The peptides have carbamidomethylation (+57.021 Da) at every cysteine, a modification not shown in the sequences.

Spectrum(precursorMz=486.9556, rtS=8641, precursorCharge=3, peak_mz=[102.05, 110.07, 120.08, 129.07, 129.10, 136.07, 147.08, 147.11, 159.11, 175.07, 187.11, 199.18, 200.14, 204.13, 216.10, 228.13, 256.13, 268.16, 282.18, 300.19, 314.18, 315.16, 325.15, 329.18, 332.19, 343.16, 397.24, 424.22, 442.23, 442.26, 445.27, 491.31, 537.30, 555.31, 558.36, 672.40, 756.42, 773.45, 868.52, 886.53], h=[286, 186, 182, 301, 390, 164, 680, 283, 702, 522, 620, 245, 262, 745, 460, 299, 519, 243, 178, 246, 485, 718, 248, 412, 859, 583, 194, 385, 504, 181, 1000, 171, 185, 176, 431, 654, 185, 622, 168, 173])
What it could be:
1) SSVSVLLTNLIQGK	near certain, 99%
Mods: none
Molecular formula: C64H115N17O21
Theoretical neutral mass: 1457.8453 Da
Precursor error: -0.3 ppm
Bond coverage: 9 of 13
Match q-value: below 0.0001
Measured neutral mass: 1457.845 Da
Residues whose order the peaks leave open: V3-L6
Assigned peaks:
* 147.11 = y1+
* 204.13 = y2+
* 332.19 = y3+
* 445.27 = y4+
* 558.36 = y5+
* 672.40 = y6+
* 773.45 = y7+
* 886.53 = y8+
* 175.07 = b2+
* 129.10 = y1-H2O+
* 187.11 = y2-NH3+
* 314.18 = y3-H2O+
* 315.16 = y3-NH3+
* 756.42 = y7-NH3+
* 868.52 = y8-H2O+
* 491.31 = y9-H2O++
* 256.13 = b3-H2O+
* 343.16 = b4-H2O+
* 442.23 = b5-H2O+
* 555.31 = b6-H2O+
* 147.08 = a2+
* 200.14 = internal-NL-CO
* 216.10 = internal-TN
* 228.13 = internal-NL
* 282.18 = internal-SVL-H2O
* 300.19 = internal-SVL
* 329.18 = internal-LTN
* 442.26 = internal-LLTN

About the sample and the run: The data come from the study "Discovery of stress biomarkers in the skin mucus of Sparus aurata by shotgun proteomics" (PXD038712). The origin of the sample is Sparus aurata. Sample details: material: skin mucus; treatment: hypoxia. Protein cleavage by trypsin. Source instrument: Q Exactive.